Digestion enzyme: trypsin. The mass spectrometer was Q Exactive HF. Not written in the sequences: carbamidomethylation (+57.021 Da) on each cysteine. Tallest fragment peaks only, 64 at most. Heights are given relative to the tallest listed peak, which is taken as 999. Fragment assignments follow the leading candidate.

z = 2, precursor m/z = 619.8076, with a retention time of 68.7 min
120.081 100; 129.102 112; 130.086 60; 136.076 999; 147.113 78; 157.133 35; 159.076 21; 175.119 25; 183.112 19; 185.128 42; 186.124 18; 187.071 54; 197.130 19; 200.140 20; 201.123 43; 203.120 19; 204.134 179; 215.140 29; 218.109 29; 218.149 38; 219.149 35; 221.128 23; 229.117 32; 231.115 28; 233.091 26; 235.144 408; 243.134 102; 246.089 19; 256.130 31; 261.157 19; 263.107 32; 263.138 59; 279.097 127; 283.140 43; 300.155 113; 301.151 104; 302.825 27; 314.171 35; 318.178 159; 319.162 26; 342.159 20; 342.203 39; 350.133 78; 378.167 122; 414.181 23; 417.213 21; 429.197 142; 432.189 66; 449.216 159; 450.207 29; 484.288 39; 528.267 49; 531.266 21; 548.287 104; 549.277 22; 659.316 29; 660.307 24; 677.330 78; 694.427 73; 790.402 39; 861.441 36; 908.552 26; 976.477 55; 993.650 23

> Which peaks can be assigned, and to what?
y1 +K (147.113), y2 +G (204.134), y3 +N (318.178), y4 +M (449.216), y5 +V (548.287), y6 +E (677.330), y8 +AL (861.441), y9 +D (976.477), b2 +VY (263.138), b3 +D (378.167), b7 (790.402), y1-H2O (129.102), y1-NH3 (130.086), y2-H2O (186.124), y3-NH3 (301.151), y4-NH3 (432.189), y5-NH3 (531.266), y6-H2O (659.316), y6-NH3 (660.307), a2 (235.144), int(AL-CO) (157.133), int(DA-CO) (159.076), int(AL) (185.128), int(DA) (187.071), int(EV-CO) (201.123), int(VM-CO) (203.120), int(LE-CO) (215.140), int(EV) (229.117), int(VM) (231.115), int(LE) (243.134), int(MN) (246.089), int(YD) (279.097), int(DAL) (300.155), int(ALE) (314.171), int(LEV) (342.203), int(YDA) (350.133), int(DALE) (429.197), imm(Y) (136.076)

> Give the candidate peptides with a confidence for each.
VYDALEVMNGK (confidence 0.99)

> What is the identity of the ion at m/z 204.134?
Ion: y2. m/z: 204.134. Corresponds to the last 2 residues (GK), charge 1+.

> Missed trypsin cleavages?
The peptide contains none.

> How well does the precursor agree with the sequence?
The calculated m/z equals 619.8079; accordingly, the error equals -0.5 ppm.